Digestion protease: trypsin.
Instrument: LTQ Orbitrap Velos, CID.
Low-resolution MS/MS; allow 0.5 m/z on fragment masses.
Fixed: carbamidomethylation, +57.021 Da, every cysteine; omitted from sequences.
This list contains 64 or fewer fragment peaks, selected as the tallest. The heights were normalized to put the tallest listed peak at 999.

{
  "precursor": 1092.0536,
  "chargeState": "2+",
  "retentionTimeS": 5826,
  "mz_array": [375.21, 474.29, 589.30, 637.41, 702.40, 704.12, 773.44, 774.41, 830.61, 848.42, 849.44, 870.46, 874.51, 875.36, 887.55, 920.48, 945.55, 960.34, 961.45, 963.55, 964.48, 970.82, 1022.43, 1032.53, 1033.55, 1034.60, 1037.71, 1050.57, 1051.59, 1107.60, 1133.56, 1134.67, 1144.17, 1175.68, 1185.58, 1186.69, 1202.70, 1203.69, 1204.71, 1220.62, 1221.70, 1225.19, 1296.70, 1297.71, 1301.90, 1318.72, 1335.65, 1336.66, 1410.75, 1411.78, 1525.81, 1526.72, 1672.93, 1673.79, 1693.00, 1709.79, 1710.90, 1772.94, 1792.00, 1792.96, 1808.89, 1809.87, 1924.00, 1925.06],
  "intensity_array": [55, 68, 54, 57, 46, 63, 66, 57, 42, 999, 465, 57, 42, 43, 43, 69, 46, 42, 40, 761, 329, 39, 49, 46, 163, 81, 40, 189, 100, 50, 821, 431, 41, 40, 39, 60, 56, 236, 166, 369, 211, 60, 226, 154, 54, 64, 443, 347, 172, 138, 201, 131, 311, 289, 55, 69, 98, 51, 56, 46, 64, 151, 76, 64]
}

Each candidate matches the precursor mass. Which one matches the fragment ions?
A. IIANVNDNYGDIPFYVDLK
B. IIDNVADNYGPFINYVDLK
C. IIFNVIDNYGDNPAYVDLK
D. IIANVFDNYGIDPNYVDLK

IIANVFDNYGIDPNYVDLK, option D. Matching b and y ions: 7 for A, 6 for B, 9 for C and 19 for D.

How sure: 0.99
Fragment annotation:
- 375.21: y3
- 474.29: y4
- 637.41: y5
- 848.42: y7
- 963.55: y8
- 1133.56: y10
- 1296.70: y11
- 1410.75: y12
- 1525.81: y13
- 1672.93: y14
- 773.44: b7
- 887.55: b8
- 1050.57: b9
- 1107.60: b10
- 1220.62: b11
- 1335.65: b12
- 1709.79: b15
- 1808.89: b16
- 1924.00: b17
- 830.61: y7-H2O
- 945.55: y8-H2O
- 870.46: b8-NH3
- 1032.53: b9-H2O
- 1033.55: b9-NH3
- 1202.70: b11-H2O
- 1203.69: b11-NH3
- 1318.72: b12-NH3
- 1693.00: b15-NH3
- 1792.00: b16-NH3
- 849.44: y7 isotope
- 964.48: y8 isotope
- 1034.60: b9-NH3 isotope
- 1051.59: b9 isotope
- 1134.67: y10 isotope
- 1204.71: b11-NH3 isotope
- 1221.70: b11 isotope
- 1297.71: y11 isotope
- 1336.66: b12 isotope
- 1411.78: y12 isotope
- 1526.72: y13 isotope
- 1673.79: y14 isotope
- 1792.96: b16-NH3 isotope
- 1925.06: b17 isotope